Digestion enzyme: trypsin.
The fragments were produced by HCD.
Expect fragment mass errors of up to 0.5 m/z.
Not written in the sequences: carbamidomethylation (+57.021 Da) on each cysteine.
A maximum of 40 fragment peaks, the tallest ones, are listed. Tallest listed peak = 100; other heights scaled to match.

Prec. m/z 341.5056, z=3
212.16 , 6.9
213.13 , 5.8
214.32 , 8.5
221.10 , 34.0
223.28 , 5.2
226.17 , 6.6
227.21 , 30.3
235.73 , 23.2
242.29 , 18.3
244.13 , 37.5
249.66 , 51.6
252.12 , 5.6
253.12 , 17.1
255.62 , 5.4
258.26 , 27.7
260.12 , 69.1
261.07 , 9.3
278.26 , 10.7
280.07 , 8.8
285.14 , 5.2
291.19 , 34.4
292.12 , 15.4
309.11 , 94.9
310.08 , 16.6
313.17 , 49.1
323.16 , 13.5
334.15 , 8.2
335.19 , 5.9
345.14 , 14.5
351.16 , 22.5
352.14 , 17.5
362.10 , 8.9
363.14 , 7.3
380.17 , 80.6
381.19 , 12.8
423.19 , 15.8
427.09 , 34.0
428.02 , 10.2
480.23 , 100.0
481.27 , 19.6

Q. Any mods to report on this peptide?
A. No reportable modification.

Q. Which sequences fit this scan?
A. GHNAYGYLK [probable, 90%]

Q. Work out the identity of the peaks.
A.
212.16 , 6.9 y3 2+
213.13 , 5.8 unassigned
214.32 , 8.5 unassigned
221.10 , 34.0 unassigned
223.28 , 5.2 unassigned
226.17 , 6.6 unassigned
227.21 , 30.3 unassigned
235.73 , 23.2 unassigned
242.29 , 18.3 unassigned
244.13 , 37.5 unassigned
249.66 , 51.6 unassigned
252.12 , 5.6 unassigned
253.12 , 17.1 unassigned
255.62 , 5.4 unassigned
258.26 , 27.7 unassigned
260.12 , 69.1 y2
261.07 , 9.3 unassigned
278.26 , 10.7 unassigned
280.07 , 8.8 unassigned
285.14 , 5.2 unassigned
291.19 , 34.4 unassigned
292.12 , 15.4 unassigned
309.11 , 94.9 b3
310.08 , 16.6 unassigned
313.17 , 49.1 unassigned
323.16 , 13.5 unassigned
334.15 , 8.2 unassigned
335.19 , 5.9 unassigned
345.14 , 14.5 unassigned
351.16 , 22.5 unassigned
352.14 , 17.5 unassigned
362.10 , 8.9 b4-H2O
363.14 , 7.3 unassigned
380.17 , 80.6 b4
381.19 , 12.8 b4 iso1
423.19 , 15.8 y3
427.09 , 34.0 unassigned
428.02 , 10.2 unassigned
480.23 , 100.0 y4
481.27 , 19.6 y4 iso1